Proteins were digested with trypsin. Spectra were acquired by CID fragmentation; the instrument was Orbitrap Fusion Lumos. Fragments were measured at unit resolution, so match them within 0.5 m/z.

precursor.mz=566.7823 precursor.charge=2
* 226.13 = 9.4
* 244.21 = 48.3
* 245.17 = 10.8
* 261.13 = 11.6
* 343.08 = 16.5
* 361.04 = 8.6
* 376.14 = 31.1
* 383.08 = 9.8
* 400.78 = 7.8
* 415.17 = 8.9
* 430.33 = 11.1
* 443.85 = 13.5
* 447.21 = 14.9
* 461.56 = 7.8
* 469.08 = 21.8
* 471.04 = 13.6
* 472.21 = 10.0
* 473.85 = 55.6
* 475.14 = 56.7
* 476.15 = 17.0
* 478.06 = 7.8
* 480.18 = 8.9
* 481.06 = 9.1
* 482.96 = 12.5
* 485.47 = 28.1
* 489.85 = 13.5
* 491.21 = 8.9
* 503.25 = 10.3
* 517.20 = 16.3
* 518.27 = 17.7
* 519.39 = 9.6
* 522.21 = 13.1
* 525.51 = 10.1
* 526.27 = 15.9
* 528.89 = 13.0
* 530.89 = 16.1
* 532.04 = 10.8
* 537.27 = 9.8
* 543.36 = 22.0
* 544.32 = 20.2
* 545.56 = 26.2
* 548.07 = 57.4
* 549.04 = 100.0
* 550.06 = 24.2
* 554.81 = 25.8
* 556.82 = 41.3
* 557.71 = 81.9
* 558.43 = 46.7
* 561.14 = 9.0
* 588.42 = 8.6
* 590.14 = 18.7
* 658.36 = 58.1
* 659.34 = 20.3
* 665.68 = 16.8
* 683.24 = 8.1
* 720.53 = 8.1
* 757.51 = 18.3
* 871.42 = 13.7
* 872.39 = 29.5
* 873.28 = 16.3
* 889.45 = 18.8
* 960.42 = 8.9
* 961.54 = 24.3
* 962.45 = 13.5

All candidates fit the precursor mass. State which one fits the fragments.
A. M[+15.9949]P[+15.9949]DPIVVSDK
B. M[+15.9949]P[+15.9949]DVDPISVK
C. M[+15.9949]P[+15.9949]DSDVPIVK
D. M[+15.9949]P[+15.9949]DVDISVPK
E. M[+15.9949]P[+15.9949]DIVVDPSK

The answer is M[+15.9949]P[+15.9949]DVDISVPK, option D. Count the b and y ions that match: 5 for A, 8 for B, 4 for C, 12 for D and 6 for E.

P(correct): 90%
Peak annotations:
* 244.21 = y2
* 430.33 = y4
* 543.36 = y5
* 658.36 = y6
* 757.51 = y7
* 872.39 = y8
* 261.13 = b2
* 376.14 = b3
* 475.14 = b4
* 590.14 = b5
* 889.45 = b8
* 226.13 = y2-H2O
* 871.42 = b8-H2O
* 447.21 = a4
* 557.71 = parent-H2O²⁺
* 476.15 = b4 13C
* 659.34 = y6 13C
* 873.28 = y8 13C